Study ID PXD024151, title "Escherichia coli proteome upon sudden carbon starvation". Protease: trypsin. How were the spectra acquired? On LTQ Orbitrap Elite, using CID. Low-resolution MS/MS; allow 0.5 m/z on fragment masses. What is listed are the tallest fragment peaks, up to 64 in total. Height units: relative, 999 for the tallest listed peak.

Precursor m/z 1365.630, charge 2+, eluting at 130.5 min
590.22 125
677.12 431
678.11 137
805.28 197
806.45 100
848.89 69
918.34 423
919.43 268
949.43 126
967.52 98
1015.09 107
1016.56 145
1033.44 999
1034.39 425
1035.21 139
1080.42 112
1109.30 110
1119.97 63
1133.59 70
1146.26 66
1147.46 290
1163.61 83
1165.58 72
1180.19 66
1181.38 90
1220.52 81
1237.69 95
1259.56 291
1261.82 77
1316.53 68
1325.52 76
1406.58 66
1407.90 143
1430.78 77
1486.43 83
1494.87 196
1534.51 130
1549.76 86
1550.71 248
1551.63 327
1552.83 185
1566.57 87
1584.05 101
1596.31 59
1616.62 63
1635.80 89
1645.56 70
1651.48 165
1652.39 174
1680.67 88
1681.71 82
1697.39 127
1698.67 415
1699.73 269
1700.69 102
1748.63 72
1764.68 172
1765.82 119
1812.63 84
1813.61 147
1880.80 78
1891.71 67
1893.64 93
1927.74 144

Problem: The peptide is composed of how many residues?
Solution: It contains 24 residues.

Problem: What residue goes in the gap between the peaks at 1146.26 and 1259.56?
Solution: Subtraction gives 113.30, which matches the residue mass of leucine or isoleucine (L/I) (113.08).

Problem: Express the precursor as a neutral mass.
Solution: First m/z − 1.00728, then × 2: 2729.245 Da.

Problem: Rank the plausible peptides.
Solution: AFYDPENELTGSM(ox)LIDLQSGNEDR, probability 90%

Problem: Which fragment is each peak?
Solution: y5 (590.22), y6 (677.12), y6 iso1 (678.11), y7 (805.28), y7 iso1 (806.45), y8 (918.34), y8 iso1 (919.43), b8-17 (949.43), y9 (1033.44), y9 iso1 (1034.39), y10 (1146.26), b10-17 (1163.61), b11-17 (1220.52), b11 (1237.69), y11 (1259.56), y12 (1406.58), y14 (1550.71), b14-18 (1566.57), y15 (1651.48), y15 iso1 (1652.39), b15-17 (1680.67), b15-17 iso1 (1681.71), y16 (1764.68), y16 iso1 (1765.82), b16 (1812.63), y17 (1893.64)

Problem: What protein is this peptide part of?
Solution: Ribosomal protein S12 methylthiotransferase accessory factor YcaO (ycaO, P75838), residues 128 to 151.

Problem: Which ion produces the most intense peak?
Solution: Peak at m/z 1033.44, assigned y9: the last 9 residues (DLQSGNEDR), charge 1+.

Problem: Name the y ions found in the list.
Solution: y5, y6, y7, y8, y9, y10, y11, y12, y14, y15, y16 and y17.

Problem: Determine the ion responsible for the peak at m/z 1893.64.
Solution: Peak at m/z 1893.64, assigned y17: the last 17 residues (ELTGSMLIDLQSGNEDR), charge 1+.